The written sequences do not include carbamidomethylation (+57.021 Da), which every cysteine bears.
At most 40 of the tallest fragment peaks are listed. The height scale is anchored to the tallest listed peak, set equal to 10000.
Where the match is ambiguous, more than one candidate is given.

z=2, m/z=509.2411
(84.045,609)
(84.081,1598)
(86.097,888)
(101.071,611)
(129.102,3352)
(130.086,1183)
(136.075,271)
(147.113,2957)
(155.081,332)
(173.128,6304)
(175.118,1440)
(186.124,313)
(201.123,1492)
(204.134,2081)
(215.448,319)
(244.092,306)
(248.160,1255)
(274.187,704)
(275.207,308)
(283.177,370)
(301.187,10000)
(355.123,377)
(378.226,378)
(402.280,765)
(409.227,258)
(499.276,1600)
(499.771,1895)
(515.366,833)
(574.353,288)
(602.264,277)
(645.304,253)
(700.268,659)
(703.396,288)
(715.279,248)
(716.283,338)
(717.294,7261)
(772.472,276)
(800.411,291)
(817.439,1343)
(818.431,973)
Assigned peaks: y1 +K 147.113, y2 +G 204.134, y3 +P 301.187, b4 602.264, b5 +D 717.294, y1-18 129.102, y1-17 130.086, y2-18 186.124, y3-18 283.177, b5-17 700.268, internal-PG 155.081, immonium E-18 84.045, immonium K-17 84.081
Sequence: NRW[+15.9949]EDPGK, probability 70%
Measured neutral mass: 1016.468 Da

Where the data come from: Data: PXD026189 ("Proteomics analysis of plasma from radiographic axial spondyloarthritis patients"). The biological material was derived from Homo sapiens. Experimental condition: material: depleted plasma; time: baseline; treatment: none (pre-treatment); clinical group: axial spondyloarthritis, responder. For digestion, trypsin was used. Acquisition instrument: Q Exactive HF.